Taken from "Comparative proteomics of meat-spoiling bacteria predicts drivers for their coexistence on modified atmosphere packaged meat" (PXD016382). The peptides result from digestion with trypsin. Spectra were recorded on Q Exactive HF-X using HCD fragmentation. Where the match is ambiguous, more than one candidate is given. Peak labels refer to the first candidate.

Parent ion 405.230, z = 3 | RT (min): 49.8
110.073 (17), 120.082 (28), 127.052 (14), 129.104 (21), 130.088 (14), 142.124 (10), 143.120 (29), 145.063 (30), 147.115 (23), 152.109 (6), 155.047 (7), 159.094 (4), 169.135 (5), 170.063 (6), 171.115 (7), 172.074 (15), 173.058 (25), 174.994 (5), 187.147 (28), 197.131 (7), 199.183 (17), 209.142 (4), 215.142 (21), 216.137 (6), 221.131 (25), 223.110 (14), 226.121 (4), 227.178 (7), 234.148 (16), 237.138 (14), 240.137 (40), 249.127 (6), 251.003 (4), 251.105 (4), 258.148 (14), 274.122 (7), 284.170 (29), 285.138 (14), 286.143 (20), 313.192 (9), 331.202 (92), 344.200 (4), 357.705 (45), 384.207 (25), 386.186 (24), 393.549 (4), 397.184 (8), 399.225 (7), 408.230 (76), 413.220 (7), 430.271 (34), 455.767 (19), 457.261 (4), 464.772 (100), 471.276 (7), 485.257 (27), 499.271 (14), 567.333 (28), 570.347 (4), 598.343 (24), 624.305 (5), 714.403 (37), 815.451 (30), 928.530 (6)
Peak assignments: 147.115 = y1 +K, 234.148 = y2 +S, 331.202 = y3 +P, 430.271 = y4 +V, 567.333 = y5 +H, 284.170 = y5^2, 714.403 = y6 +F, 357.705 = y6^2, 815.451 = y7 +T, 408.230 = y7^2, 928.530 = y8 +L, 464.772 = y8^2, 173.058 = b2 +DG, 286.143 = b3 +I, 399.225 = b4 +L, 129.104 = y1-H2O, 130.088 = y1-NH3, 216.137 = y2-H2O, 313.192 = y3-H2O, 455.767 = y8-H2O^2, 155.047 = b2-H2O, 145.063 = a2, 258.148 = a3, 143.120 = int. GI-CO, 169.135 = int. VP-CO, 171.115 = int. GI, 187.147 = int. LT-CO, 197.131 = int. VP, 199.183 = int. IL-CO, 209.142 = int. HV-CO, 215.142 = int. LT, 221.131 = int. TF-CO, 227.178 = int. IL, 237.138 = int. HV, 249.127 = int. TF, 285.138 = int. FH, 384.207 = int. FHV, 386.186 = int. TFH, 485.257 = int. TFHV, 499.271 = int. LTFH, 110.073 = imm(H), 120.082 = imm(F)
Best hit: DGILTFHVPSK (near certain, 99%)
Mods: none; Molecular formula: C56H88N14O16; Explained intensity: 84%; Bond coverage: 9 of 10; From protein: YvlB/LiaX N-terminal domain-containing protein (RAK27_08825, A0AAW9JT34); Protein positions: 169-179; Order not shown by the fragments: D1-G2